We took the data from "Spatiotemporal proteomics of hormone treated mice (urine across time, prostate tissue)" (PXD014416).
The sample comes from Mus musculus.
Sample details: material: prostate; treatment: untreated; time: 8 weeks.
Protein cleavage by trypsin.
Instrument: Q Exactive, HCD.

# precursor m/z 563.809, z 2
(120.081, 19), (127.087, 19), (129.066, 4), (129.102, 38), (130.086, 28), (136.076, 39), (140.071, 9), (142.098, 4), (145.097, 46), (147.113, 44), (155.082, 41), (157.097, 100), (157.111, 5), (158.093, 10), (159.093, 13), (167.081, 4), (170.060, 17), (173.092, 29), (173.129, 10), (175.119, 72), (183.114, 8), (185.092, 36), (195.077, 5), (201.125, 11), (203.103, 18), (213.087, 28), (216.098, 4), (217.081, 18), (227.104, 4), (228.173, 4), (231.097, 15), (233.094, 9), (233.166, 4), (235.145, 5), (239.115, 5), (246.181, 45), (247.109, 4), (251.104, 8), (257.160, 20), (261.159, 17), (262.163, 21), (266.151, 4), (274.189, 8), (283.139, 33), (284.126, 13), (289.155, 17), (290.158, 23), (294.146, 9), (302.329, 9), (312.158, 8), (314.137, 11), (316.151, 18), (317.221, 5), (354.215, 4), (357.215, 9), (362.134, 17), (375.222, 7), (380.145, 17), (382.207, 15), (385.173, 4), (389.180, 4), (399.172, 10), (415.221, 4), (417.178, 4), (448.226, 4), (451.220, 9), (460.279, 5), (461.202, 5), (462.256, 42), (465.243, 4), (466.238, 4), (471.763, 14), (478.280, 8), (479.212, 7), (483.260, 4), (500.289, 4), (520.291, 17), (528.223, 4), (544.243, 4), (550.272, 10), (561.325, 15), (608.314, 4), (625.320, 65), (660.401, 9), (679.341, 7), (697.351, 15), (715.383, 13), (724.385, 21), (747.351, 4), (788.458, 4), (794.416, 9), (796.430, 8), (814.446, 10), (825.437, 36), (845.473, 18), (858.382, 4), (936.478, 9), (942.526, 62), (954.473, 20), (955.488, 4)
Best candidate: SPPGQVTE[+14.0157]AVK
Confidence: high
Elemental formula: C49H83N13O17
Bond coverage: 10 of 10
Protein's organism: Mus musculus
Residues the ladder does not order: none
Matched peaks:
147.113: y1
246.181: y2
317.221: y3
460.279: y4
561.325: y5
660.401: y6
788.458: y7
845.473: y8
942.526: y9
471.763: y9 2+
520.291: y10 2+
185.092: b2
129.102: y1-H2O
130.086: y1-NH3
228.173: y2-H2O
167.081: b2-H2O
157.097: a2
283.139: int. PGQ
316.151: int. TE[+14.0157]A
382.207: int. PGQV
415.221: int. VTE[+14.0157]A